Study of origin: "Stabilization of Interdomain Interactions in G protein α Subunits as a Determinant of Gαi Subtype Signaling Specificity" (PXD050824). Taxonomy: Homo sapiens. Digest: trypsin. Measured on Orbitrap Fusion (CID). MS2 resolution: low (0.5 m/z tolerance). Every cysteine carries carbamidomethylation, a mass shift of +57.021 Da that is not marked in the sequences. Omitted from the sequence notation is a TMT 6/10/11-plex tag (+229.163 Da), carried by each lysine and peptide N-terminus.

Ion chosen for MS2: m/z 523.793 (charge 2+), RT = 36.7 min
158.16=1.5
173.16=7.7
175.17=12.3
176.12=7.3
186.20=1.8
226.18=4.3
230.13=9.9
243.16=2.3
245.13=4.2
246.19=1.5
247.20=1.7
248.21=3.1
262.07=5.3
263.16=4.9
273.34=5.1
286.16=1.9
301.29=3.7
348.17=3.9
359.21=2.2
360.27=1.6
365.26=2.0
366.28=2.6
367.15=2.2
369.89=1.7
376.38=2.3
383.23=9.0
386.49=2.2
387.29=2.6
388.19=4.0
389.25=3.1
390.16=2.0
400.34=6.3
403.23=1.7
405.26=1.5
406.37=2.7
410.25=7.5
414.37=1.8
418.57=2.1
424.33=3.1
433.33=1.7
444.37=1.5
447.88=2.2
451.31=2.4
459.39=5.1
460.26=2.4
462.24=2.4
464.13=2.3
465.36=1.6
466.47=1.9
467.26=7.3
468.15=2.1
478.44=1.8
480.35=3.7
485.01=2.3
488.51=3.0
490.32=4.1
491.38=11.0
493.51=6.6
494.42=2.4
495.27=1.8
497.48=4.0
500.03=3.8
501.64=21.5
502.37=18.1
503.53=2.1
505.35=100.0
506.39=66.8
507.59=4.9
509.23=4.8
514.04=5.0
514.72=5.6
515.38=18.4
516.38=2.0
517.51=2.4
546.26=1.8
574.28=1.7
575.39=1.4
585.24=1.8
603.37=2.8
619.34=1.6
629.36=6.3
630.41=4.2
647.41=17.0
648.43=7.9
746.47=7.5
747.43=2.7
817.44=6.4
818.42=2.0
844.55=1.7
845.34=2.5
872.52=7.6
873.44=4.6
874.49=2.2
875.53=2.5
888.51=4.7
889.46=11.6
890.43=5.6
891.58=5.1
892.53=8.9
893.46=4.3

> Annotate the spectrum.
175.17 [y1 +R]; 400.34 [y3 +PQ]; 746.47 [y7]; 301.29 [b1 +A]; 459.39 [b3 +SA]; 647.41 [b5 +ST]; 872.52 [b7 +PQ]; 383.23 [y3-NH3]; 629.36 [b5-H2O]; 273.34 [a1]; 648.43 [b5 isotope]; 747.43 [y7 isotope]; 873.44 [b7 isotope]

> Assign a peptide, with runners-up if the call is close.
ASASTPQR
Conf.: probable, 95%
Lower-ranked matches: none

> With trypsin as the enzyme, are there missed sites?
No.